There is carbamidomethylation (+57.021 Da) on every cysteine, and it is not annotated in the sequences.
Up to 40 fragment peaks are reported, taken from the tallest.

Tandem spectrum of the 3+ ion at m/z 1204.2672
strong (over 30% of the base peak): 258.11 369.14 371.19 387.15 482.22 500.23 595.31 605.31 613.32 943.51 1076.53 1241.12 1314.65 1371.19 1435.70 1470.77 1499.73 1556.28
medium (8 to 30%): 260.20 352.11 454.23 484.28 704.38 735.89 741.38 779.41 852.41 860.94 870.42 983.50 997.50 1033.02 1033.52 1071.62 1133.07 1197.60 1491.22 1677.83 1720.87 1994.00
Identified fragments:
260.20: y2
605.31: y5
704.38: y6
943.51: y9
1470.77: y14
735.89: y14²⁺
779.41: y15²⁺
1720.87: y16
860.94: y16²⁺
997.50: y18²⁺
1033.02: y19²⁺
1076.53: y20²⁺
1133.07: y21²⁺
1197.60: y22²⁺
1241.12: y23²⁺
1314.65: y24²⁺
1371.19: y25²⁺
1435.70: y26²⁺
1499.73: y27²⁺
1556.28: y28²⁺
258.11: b2
387.15: b3
500.23: b4
613.32: b5
741.38: b6
870.42: b7
983.50: b8
1491.22: y27-NH3²⁺
369.14: b3-H2O
482.22: b4-H2O
595.31: b5-H2O
852.41: b7-H2O
371.19: internal QEL
484.28: internal QELL
1033.52: y19²⁺+i
ID: EQELLQELFSELSACLYSPSSQKPAAVSEELK
Certainty: firm
Could also be: none
Mods: only the fixed ones | Monoisotopic mass: 3609.7760 Da | Precursor error: +1.0 ppm | Explained intensity: 94% | Protein's organism: Homo sapiens | Measured neutral mass: 3609.780 Da | Order not shown by the fragments: E1-Q2, C15-L16, P19-K23, P24-A26, S28-E30, L31-K32

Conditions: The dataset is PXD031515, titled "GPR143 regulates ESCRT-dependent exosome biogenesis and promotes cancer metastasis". The sample comes from Homo sapiens. Measurements were performed with Q Exactive as the instrument.